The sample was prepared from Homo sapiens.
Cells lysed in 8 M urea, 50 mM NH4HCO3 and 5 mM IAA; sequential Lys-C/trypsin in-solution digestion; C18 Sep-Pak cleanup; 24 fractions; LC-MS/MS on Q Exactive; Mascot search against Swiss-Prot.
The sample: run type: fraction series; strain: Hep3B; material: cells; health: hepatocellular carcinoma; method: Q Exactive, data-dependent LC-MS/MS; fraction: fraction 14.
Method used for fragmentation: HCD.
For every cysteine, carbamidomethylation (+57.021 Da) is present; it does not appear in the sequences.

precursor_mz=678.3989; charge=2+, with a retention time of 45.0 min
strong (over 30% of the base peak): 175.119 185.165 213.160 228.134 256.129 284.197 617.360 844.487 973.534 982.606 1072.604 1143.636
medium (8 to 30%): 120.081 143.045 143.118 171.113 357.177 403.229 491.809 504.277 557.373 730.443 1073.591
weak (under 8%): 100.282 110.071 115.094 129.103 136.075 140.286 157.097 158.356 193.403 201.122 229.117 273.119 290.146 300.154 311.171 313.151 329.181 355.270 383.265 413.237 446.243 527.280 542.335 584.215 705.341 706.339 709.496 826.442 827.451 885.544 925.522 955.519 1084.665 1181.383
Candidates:
1. VLAVENLLTLDR	confident
Chemical formula: C60H106N16O19; From protein: Kinesin-like protein KIF13B (KIF13B, Q9NQT8); Location: 1347-1358; Species: Homo sapiens; Order not shown by the fragments: V1-L2
Peak labels:
ion	m/z
AV-CO internal	143.118
AV internal	171.113
y1	175.119
a2	185.165
VE-CO internal	201.122
b2	213.160
NL internal	228.134
VE internal	229.117
y2-NH3	273.119
b3	284.197
y2	290.146
AVE internal	300.154
a4	355.270
ENL internal	357.177
b4	383.265
y3	403.229
LAVE internal	413.237
y4	504.277
y5	617.360
y6	730.443
y7	844.487
y8-H2O	955.519
y8	973.534
y9	1072.604
y10	1143.636